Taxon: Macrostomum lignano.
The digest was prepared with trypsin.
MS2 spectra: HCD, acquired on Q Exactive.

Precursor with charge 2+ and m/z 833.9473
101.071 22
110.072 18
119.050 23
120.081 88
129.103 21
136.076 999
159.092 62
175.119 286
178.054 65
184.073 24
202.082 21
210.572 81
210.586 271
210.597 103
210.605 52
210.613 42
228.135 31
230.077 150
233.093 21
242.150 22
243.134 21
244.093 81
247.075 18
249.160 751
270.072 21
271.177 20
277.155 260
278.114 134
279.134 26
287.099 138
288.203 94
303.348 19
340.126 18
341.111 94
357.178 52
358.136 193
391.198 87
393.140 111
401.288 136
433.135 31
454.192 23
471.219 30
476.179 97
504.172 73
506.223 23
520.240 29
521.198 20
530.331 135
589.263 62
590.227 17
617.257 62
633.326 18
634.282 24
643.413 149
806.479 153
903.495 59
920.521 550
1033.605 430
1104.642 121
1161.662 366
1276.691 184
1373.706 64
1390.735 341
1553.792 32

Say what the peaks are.
136.08	immonium Y
175.12	y1
202.08	int. ND-CO
228.14	int. IN
230.08	int. ND
242.15	int. GAI
243.13	int. LE
244.09	int. DGA
249.16	a2
271.18	y2-NH3
277.16	b2
278.11	int. YN
287.10	int. NDG
288.20	y2
357.18	int. DGAI
358.14	int. NDGA
391.20	b3
393.14	int. YND
401.29	y3
506.22	b4
520.24	int. NYLE
530.33	y4
617.26	b6-NH3
634.28	b6
643.41	y5
806.48	y6
903.50	y7-NH3
920.52	y7
1033.61	y8
1104.64	y9
1161.66	y10
1276.69	y11
1373.71	y12-NH3
1390.74	y12
1553.79	y13

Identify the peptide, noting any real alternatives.
#1 IYNDGAINYLEILR	almost certain

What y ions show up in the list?
y1, y2, y3, y4, y5, y6, y7, y8, y9, y10, y11, y12 and y13.

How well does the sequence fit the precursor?
Since the calculated m/z is 833.9436, the error works out to +4.5 ppm.

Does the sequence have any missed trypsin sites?
The peptide contains none.